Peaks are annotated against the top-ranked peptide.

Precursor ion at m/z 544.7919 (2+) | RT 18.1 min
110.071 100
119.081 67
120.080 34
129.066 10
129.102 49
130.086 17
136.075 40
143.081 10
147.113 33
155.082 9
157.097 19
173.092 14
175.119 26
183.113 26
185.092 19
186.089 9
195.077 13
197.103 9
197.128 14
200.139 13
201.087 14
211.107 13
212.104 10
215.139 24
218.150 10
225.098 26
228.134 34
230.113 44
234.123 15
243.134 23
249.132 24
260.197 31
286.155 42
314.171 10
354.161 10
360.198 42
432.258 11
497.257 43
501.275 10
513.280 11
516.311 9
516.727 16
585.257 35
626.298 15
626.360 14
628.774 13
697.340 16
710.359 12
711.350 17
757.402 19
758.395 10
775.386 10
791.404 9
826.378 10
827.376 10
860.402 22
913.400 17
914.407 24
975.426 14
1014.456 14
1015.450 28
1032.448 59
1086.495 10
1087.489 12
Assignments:
y1-H2O	129.102
y1-NH3	130.086
y1	147.113
a2	157.097
b2	185.092
y2-H2O	200.139
y2	218.150
y10 2+	501.275
y6	516.311
y8	791.404
Assignment: SPLQM(+15.99)GGALAK
Est. probability: 90%
PTMs: oxidation on M5
Molecular formula: C46H81N13O15S
Explained intensity: 13%
Bonds covered: 6 of 10
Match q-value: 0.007
Stretches of unproven order: Q4-M5, G6-L9
Likely co-fragmented peptide: LNFSHGDYAEHGQR (3+, m/z 544.25): y1 175.119, b2 228.134, y3 360.198, y4 497.257, y5 626.298, y6 697.340, y7 860.402, y8 975.426, y9 1032.448

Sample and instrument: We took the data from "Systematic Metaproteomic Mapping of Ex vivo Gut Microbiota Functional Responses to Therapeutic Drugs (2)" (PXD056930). Sample conditions: organism: human gut metagenome; material: feces (ex vivo cultured gut microbiota). Proteins were proteolysed with trypsin. How were the spectra acquired? On Orbitrap Exploris 480, using HCD.